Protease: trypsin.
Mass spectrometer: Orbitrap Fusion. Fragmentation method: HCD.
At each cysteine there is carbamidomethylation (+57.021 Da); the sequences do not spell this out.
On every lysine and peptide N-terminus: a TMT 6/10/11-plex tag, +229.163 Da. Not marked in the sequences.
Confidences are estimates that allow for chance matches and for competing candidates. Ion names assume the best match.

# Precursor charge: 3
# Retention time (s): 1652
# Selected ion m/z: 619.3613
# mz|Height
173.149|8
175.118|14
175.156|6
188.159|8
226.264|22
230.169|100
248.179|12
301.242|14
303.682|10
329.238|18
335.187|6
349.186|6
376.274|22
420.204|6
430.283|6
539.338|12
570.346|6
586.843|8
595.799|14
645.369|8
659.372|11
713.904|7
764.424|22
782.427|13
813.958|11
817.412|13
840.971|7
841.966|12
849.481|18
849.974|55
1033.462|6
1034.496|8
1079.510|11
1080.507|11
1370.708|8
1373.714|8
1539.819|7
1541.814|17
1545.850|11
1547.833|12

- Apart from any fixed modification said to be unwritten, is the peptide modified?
  None.

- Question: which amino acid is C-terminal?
  K, lysine.

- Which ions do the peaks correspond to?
  y1 +K 376.274, y2 +Y 539.338, y4 +NE 782.427, y5(2+) +K 570.346, y8(2+) +ASE 713.904, y9(2+) +T 764.424, b1 +V 329.238, b2 +T 430.283, b8(2+) 659.372, a1 301.242, cleaved tag 230.169

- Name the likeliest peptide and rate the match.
  * VTASEKNEYK	99%

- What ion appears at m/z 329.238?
  Assignment for m/z 329.238: b1, i.e. the first residue (V), charge 1+.

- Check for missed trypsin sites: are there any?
  1 (after K6).

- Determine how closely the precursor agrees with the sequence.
  Theoretical m/z 619.3626; mass error -2.1 ppm.